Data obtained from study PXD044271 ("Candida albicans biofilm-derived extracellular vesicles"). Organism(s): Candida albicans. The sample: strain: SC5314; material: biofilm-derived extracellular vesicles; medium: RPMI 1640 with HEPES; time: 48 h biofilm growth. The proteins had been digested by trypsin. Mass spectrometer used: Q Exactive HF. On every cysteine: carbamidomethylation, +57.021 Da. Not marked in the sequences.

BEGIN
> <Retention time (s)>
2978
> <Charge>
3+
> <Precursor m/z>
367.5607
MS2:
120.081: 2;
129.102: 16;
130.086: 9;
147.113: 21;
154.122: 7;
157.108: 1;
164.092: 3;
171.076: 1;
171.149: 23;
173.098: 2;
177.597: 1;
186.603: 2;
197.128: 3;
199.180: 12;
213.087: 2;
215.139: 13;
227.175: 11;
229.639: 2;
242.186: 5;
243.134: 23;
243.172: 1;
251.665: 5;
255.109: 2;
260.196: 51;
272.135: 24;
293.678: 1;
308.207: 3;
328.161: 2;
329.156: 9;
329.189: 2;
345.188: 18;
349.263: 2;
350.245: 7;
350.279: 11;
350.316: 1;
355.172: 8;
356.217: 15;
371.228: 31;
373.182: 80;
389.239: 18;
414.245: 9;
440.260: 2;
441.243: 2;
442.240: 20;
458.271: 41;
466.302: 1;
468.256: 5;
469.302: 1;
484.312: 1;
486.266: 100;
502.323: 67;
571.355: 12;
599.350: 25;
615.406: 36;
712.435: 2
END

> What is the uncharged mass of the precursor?
1099.660 Da, found by subtracting 1.00728 from the m/z and multiplying the difference by 3.

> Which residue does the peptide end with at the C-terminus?
Lysine, symbol K.

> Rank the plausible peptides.
* KLDEILELK - 0.90

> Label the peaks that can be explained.
y1-H2O = 129.10 | y1-NH3 = 130.09 | y1 = 147.11 | b2 = 242.19 | y2-NH3 = 243.17 | y4 2+ = 251.67 | y2 = 260.20 | y5 2+ = 308.21 | EIL internal = 356.22 | y3-H2O = 371.23 | y3 = 389.24 | ILEL internal = 469.30 | y4-H2O = 484.31 | y4 = 502.32 | y5 = 615.41

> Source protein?
Protein PDC2 (PDC2, O60035), residues 157 to 165 (shared; other genes: 1).

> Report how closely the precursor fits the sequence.
Calculated m/z 367.5569 implies an error of +10.3 ppm.

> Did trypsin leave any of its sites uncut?
Missed after K1; count 1.